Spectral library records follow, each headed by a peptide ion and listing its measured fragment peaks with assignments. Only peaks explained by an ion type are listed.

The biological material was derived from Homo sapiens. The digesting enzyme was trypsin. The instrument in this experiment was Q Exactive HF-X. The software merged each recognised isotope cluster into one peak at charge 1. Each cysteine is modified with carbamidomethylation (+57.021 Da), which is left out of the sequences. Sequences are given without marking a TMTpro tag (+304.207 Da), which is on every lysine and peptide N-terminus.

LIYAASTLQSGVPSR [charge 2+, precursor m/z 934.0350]
112.087 5 immonium R-NH3
136.076 7 immonium Y
158.093 6 y1-NH3
175.119 26 y1
185.092 5 int(PS)
245.125 4 y2-NH3
305.214 40 cleaved tag
342.177 17 y3-NH3
359.204 23 y3
390.304 36 a1
418.299 88 b1
458.272 4 y4
503.389 6 a2
515.295 7 y5
531.383 39 b2
602.326 8 y6
666.453 5 a3
694.448 20 b3
730.386 4 y7
765.485 13 b4
836.522 13 b5
843.469 8 y8
923.555 5 b6
944.518 6 y9
1006.592 7 b7-H2O
1031.547 18 y10
1102.587 21 y11
1173.624 36 y12
1318.667 5 y13-H2O
1336.687 62 y13
1449.771 54 y14
1867.064 100 prec
Confidence: 0.99

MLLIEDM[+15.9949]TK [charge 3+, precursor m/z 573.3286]
199.181 2 int(LL-CO)
215.139 2 int(IE-CO)
217.082 2 int(ED-CO)
227.066 4 int(ED-H2O)
227.176 2 int(LL)
243.134 4 int(IE)
245.077 2 int(ED)
263.070 5 int(DM[+15.9949])
305.214 11 cleaved tag
341.200 3 y3-H2O++
358.161 4 int(IED)
408.260 5 a1
436.255 40 b1
451.321 50 y1
521.347 8 a2
534.358 12 y2-H2O
549.340 85 b2
552.369 33 y2
634.430 9 a3
635.404 6 y3-CH4SO
662.424 100 b3
699.403 3 y3
747.514 3 a4
750.432 8 y4-CH4SO
775.509 17 b4
814.432 3 y4
879.475 4 y5-CH4SO
904.550 4 b5
925.465 2 y5-H2O
1019.579 5 b6
Confidence: 0.99